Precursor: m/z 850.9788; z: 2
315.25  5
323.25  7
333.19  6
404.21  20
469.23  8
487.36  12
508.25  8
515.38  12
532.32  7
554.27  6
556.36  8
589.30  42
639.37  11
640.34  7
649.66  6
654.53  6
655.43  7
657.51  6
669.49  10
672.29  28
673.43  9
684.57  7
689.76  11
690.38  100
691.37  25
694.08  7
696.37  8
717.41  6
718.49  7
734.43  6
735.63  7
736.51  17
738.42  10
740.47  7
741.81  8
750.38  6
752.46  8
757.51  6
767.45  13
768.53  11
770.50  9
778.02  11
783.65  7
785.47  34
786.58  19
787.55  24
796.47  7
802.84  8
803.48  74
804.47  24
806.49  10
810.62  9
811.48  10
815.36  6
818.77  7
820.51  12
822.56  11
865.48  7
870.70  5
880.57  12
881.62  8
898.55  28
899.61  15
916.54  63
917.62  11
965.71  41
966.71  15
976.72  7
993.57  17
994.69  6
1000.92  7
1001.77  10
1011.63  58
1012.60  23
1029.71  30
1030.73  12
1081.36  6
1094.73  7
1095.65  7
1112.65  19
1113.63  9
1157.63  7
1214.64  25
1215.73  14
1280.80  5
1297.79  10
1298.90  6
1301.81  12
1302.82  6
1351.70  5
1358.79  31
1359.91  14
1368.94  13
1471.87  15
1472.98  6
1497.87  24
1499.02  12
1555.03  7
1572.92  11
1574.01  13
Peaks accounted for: [(333.19, "y3+ +EGK"), (404.21, "y4+ +A"), (532.32, "y5+ +Q"), (589.30, "y6+ +G"), (690.38, "y7+ +T"), (803.48, "y8+ +I"), (916.54, "y9+ +L"), (1029.71, "y10+ +L"), (1157.63, "y11+ +Q"), (1214.64, "y12+ +G"), (1301.81, "y13+ +S"), (1358.79, "y14+ +G"), (1471.87, "y15+ +L"), (736.51, "y15++"), (1572.92, "y16+ +T"), (487.36, "b5+"), (672.29, "b7+ +GQ"), (785.47, "b8+ +L"), (898.55, "b9+ +L"), (1011.63, "b10+ +I"), (1112.65, "b11+ +T"), (1297.79, "b13+ +GQ"), (1368.94, "b14+ +A"), (1497.87, "b15+ +E"), (469.23, "b5-H2O+"), (655.43, "b7-NH3+"), (767.45, "b8-H2O+"), (880.57, "b9-H2O+"), (993.57, "b10-H2O+"), (1094.73, "b11-H2O+"), (1095.65, "b11-NH3+"), (1280.80, "b13-NH3+"), (1351.70, "b14-NH3+"), (757.51, "a8+"), (778.02, "b16++ or y16-H2O++"), (673.43, "b7+ isotope"), (691.37, "y7+ isotope"), (786.58, "b8+ isotope"), (804.47, "y8+ isotope"), (899.61, "b9+ isotope"), (917.62, "y9+ isotope"), (1030.73, "y10+ isotope"), (1113.63, "b11+ isotope"), (1215.73, "y12+ isotope"), (1298.90, "b13+ isotope"), (1302.82, "y13+ isotope"), (1359.91, "y14+ isotope"), (1472.98, "y15+ isotope"), (1499.02, "b15+ isotope"), (1574.01, "y16+ isotope")]
Best hit: KTLGSGQLLITGQAEGK
Confidence: 99%
Other candidates: n/a
Modifications: none | Molecular formula: C73H129N21O25 | Error: -2.2 ppm | From protein: Protein transporter, outer bacterial membrane secretin (Secretin) family (MXAN_3106, Q1D7R4) | Protein positions: 60-76 | Residues the ladder does not order: G16-K17

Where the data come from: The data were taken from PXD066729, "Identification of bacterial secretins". Recorded for this sample: organism: Myxococcus xanthus; strain: DK1622; material: cell envelope. Proteins were subjected to digestion with trypsin. The fragmentation method was CID, and the measurements were made on LTQ Orbitrap Elite. Fragment m/z values are accurate only to about 0.5.